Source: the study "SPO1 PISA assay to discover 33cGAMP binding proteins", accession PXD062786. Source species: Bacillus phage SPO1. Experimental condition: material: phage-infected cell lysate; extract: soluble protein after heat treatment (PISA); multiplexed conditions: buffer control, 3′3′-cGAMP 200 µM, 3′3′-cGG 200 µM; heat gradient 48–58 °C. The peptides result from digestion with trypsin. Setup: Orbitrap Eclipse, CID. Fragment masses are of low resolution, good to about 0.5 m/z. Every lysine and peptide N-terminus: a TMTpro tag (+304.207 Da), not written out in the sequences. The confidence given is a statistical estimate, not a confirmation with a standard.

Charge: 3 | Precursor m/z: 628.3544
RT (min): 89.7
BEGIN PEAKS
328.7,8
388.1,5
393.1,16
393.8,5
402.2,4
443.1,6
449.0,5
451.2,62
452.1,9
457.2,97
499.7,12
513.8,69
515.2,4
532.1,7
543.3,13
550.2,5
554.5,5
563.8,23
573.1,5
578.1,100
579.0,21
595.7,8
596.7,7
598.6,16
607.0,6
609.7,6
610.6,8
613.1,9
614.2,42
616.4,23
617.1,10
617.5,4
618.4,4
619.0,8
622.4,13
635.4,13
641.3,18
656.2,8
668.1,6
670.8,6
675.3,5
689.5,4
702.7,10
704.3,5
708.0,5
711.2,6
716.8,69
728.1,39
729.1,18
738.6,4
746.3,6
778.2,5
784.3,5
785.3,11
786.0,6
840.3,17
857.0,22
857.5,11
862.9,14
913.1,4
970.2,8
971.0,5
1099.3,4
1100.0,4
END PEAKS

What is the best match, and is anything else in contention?
* THLEQLENYK, confident, 99%

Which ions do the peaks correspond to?
328.7 = b(3)(2+), 393.1 = b(4)(2+), 451.2 = y(1), 452.1 = y(1) 13C, 457.2 = b(5)(2+), 513.8 = b(6)(2+), 515.2 = a(2), 543.3 = b(2), 578.1 = b(7)(2+), 614.2 = y(2) or y(7)(2+), 622.4 = p-H2O(3+), 635.4 = b(8)(2+), 656.2 = b(3), 670.8 = y(8)(2+), 716.8 = b(9)(2+), 728.1 = y(3), 729.1 = y(3) 13C, 785.3 = b(4), 840.3 = y(4)-NH3, 857.5 = y(4)

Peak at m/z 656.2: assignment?
m/z 656.2 corresponds to b(3), i.e. the first 3 residues (THL), charge 1+.

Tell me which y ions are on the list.
y1, y3, y4 and y8.